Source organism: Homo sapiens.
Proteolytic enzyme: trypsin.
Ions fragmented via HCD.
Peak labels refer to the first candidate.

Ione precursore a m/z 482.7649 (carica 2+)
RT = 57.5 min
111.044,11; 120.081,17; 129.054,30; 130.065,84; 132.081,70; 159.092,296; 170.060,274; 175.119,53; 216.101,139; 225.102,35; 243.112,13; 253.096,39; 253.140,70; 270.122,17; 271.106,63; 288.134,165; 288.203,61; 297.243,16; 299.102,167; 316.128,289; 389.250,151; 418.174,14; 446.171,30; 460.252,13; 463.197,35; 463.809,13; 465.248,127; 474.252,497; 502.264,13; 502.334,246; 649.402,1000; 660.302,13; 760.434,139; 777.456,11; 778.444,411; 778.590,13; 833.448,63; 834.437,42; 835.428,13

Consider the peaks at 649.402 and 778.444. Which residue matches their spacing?
Between the peaks lies a gap of 129.042, matching glutamine (Q) with deamidation, for which the residue mass is 129.043.

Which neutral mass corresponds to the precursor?
By the relation M = (m/z − 1.00728) × 2, M is 963.515 Da.

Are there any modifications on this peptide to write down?
Yes, as follows: deamidation on Q2.

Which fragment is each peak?
175.119 -> y1, 288.203 -> y2, 389.250 -> y3, 502.334 -> y4, 649.402 -> y5, 778.444 -> y6, 316.128 -> b2, 463.197 -> b3, 760.434 -> y6-H2O, 299.102 -> b2-NH3, 446.171 -> b3-NH3, 660.302 -> b5-NH3, 288.134 -> a2, 474.252 -> prec-NH3^2+, 120.081 -> imm F, 159.092 -> imm W

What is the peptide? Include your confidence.
WQ(+0.98)FLTLR (confidence 99%)

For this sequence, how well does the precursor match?
The theoretical value, m/z 482.7662, yields a relative error of -2.6 ppm.

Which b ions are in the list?
b2 and b3.

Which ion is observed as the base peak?
The ion at m/z 649.402 is y5, corresponding to the last 5 residues (FLTLR), charge 1+.

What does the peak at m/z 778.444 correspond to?
m/z: 778.444 | Ion: y6 | Description: the last 6 residues (QFLTLR), charge 1+